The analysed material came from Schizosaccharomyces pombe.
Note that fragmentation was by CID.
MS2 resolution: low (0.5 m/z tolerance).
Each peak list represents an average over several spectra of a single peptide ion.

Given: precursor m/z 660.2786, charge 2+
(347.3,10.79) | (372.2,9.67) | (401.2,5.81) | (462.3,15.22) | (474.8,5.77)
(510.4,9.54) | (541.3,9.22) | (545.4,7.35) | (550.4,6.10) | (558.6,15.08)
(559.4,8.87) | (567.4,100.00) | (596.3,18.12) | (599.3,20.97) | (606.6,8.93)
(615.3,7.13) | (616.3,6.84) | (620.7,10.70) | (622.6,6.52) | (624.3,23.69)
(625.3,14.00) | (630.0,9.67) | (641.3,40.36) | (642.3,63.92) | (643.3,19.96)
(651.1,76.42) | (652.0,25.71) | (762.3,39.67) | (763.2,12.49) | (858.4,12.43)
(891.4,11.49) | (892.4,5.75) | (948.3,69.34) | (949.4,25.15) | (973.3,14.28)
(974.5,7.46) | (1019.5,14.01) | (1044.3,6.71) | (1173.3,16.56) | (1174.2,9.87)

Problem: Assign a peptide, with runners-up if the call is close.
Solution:
* ADNAGEYHDAEK [confident, 99%]

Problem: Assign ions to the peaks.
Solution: y3 = 347.3 | b4 = 372.2 | a5 = 401.2 | y4 = 462.3 | y8^2+ = 474.8 | y9^2+ = 510.4 | b6-NH3 = 541.3 | y10^2+ = 567.4 | y5 = 599.3 | precursor-H2O^2+ = 651.1 | y6 = 762.3 | y6 iso1 = 763.2 | b8 = 858.4 | y7 = 891.4 | y7 iso1 = 892.4 | y8 = 948.3 | y8 iso1 = 949.4 | b9 = 973.3 | y9 = 1019.5 | b10 = 1044.3 | b11 = 1173.3 | b11 iso1 = 1174.2